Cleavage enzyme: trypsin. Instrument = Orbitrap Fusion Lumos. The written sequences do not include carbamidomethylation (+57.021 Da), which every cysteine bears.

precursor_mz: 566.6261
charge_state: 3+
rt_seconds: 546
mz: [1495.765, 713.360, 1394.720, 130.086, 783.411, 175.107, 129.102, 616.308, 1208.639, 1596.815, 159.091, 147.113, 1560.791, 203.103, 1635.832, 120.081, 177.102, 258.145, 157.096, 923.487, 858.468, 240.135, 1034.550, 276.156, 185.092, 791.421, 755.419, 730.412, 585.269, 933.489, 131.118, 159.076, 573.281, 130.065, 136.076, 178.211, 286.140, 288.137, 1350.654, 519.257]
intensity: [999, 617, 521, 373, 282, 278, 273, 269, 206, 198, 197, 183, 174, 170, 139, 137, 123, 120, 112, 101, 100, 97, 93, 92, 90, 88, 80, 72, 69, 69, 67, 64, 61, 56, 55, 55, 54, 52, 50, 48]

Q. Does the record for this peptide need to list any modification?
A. The answer is no.

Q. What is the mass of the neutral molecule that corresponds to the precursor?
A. The expression (m/z − 1.00728) × 3 evaluates to 1696.856 Da.

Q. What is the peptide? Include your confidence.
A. TTTWERPLPPGWEK (0.99)

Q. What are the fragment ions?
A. 147.113 (y1), 276.156 (y2), 519.257 (y4), 616.308 (y5), 713.360 (y6), 1208.639 (y10), 1394.720 (y11), 1495.765 (y12), 1596.815 (y13), 203.103 (b2), 129.102 (y1-H2O), 130.086 (y1-NH3), 258.145 (y2-H2O), 185.092 (b2-H2O), 286.140 (b3-H2O), 175.107 (a2), 573.281 (TWER internal), 159.091 (immonium W)

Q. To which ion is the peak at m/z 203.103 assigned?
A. The peak at m/z 203.103 belongs to b2, i.e. the first 2 residues (TT), charge 1+.

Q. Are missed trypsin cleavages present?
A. No, none.

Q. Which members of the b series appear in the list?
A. b2.

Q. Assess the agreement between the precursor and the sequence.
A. Taking 566.6264 as the calculated m/z, the error equals -0.5 ppm.